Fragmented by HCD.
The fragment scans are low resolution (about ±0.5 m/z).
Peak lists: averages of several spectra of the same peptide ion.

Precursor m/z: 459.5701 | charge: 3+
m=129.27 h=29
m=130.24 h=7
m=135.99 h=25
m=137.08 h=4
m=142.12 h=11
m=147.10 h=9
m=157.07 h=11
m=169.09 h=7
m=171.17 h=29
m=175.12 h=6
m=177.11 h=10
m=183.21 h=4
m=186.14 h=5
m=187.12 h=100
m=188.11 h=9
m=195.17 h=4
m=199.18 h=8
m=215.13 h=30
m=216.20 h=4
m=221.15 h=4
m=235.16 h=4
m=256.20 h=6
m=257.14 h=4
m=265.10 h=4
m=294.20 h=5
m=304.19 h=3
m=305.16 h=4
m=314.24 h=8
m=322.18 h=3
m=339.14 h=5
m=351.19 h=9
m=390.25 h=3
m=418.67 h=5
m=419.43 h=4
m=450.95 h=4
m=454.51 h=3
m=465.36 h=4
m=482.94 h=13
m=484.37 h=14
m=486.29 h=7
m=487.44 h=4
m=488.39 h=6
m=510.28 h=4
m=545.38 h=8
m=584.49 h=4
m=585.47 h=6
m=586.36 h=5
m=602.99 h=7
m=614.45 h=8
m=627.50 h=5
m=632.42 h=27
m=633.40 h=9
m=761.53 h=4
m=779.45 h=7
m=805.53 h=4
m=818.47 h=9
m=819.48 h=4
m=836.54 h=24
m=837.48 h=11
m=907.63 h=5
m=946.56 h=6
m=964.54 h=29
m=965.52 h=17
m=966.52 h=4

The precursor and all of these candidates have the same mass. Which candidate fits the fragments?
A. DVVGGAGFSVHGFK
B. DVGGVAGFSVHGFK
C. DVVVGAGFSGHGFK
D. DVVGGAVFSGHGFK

C, i.e. DVVVGAGFSGHGFK. Per candidate, the matched b and y ions number 6 for A, 5 for B, 16 for C and 10 for D.

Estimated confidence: 0.99
Annotated peaks: y1 at 147.10 | y2 at 294.20 | y3 at 351.19 | y4 at 488.39 | y5 at 545.38 | y6 at 632.42 | y7 at 779.45 | y7++ at 390.25 | y8 at 836.54 | y9 at 907.63 | y9++ at 454.51 | y10 at 964.54 | y10++ at 482.94 | b2 at 215.13 | b3 at 314.24 | y6-H2O at 614.45 | y8-H2O at 818.47 | y10-H2O at 946.56 | a2 at 187.12 | y6 13C at 633.40 | y8 13C at 837.48 | y10 13C at 965.52